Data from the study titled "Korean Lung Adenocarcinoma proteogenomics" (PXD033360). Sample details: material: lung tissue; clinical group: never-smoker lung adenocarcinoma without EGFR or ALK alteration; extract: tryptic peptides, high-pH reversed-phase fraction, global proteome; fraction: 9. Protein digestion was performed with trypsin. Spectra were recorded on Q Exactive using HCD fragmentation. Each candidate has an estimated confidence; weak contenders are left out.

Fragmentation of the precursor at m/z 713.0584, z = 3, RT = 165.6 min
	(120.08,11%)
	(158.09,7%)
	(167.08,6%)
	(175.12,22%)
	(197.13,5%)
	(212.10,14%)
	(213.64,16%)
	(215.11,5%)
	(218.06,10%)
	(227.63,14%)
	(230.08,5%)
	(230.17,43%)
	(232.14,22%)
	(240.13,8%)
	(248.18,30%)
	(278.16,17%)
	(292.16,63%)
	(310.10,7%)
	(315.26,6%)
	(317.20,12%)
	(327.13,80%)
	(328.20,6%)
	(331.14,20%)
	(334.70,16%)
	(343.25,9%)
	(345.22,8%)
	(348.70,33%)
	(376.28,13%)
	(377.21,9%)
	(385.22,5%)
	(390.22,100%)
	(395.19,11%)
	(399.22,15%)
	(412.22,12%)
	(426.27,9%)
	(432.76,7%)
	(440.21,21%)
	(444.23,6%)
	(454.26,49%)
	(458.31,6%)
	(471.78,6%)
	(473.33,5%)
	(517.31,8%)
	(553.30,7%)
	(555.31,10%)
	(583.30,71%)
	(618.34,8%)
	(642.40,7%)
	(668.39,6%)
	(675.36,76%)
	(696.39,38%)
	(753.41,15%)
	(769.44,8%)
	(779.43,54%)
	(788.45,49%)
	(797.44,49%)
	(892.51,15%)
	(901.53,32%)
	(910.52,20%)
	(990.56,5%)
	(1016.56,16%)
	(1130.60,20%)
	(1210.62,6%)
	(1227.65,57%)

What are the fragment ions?
175.12 y1 +R, 232.14 y2 +G, 345.22 y3 +I, 458.31 y4 +I, 618.34 y5 +C(cam), 675.36 y6 +G, 788.45 y7 +I, 901.53 y8 +L, 1016.56 y9 +D, 1130.60 y10 +N, 1227.65 y11 +P, 317.20 b1 +(tmt)-S, 454.26 b2 +H, 227.63 b2++, 583.30 b3 +E, 292.16 b3++, 696.39 b4 +L, 348.70 b4++, 797.44 b5 +T, 399.22 b5++, 910.52 b6 +I, 158.09 y1-NH3, 215.11 y2-NH3, 328.20 y3-NH3, 1210.62 y11-NH3, 779.43 b5-H2O, 390.22 b5-H2O++, 892.51 b6-H2O, 426.27 a2, 555.31 a3, 668.39 a4, 769.44 a5, 212.10 int PN, 218.06 int GC(cam), 230.08 int ND, 327.13 int PND, 331.14 int IGC(cam), 440.21 int IPND, 444.23 int LIGC(cam), 553.30 int PNDLI, 230.17 intact tag

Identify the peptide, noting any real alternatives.
(tmt)-SHELTIPNDLIGC(cam)IIGR
Confidence in the match: 0.99

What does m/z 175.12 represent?
Ion: y1. m/z: 175.12. Corresponds to the last residue (R), charge 1+.